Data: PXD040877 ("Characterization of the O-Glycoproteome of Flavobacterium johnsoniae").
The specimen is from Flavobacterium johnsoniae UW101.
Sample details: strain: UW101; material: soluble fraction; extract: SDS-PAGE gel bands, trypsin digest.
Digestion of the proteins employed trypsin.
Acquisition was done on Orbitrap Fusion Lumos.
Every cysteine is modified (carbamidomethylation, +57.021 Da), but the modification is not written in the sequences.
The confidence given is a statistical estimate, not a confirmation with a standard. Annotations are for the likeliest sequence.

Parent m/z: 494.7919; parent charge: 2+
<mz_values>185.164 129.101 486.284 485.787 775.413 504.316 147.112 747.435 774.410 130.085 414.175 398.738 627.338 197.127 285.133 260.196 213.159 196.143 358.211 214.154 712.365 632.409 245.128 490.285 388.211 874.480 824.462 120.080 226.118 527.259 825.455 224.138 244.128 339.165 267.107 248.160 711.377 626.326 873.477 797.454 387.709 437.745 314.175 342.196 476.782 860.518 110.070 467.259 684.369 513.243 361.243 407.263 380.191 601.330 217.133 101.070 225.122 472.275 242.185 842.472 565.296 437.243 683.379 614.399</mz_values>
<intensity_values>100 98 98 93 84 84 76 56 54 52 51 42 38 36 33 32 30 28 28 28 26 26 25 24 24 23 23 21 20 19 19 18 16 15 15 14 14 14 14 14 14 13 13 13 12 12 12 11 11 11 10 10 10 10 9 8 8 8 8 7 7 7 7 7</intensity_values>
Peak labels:
y1-H2O 129.10
parent-NH3²⁺ 486.28
parent-H2O²⁺ 485.79
y4 504.32
y1 147.11
y6 747.44
y1-NH3 130.09
y2 260.20
PFL internal 358.21
a2 214.15
b6-NH3 712.37
y5 632.41
PF internal 245.13
b7-H2O 824.46
F immonium 120.08
b2-H2O 224.14
DK internal 244.13
b3-H2O 339.17
b6-H2O 711.38
y7 860.52
b4-H2O 467.26
y3 407.26
PF-CO internal 217.13
a1 101.07
b2-NH3 225.12
y2-H2O 242.19
b7 842.47
b5-NH3 565.30
Putative peptide: QLDKPFLK (prob. 0.99)
Molecular formula: C47H77N11O12
Theoretical neutral mass: 987.5753 Da
Share of listed intensity explained: 52%
Protein match: Glycoside hydrolase family 92 (Fjoh_2358, A5FHD9)
Neutral mass: 987.569 Da
Probably mixed in: IVFHEITK/2 at m/z 493.78, with b2 213.16, y2 248.16, y3 361.24, y4 490.29, b5 626.33, y5 627.34, y6 774.41, y7 873.48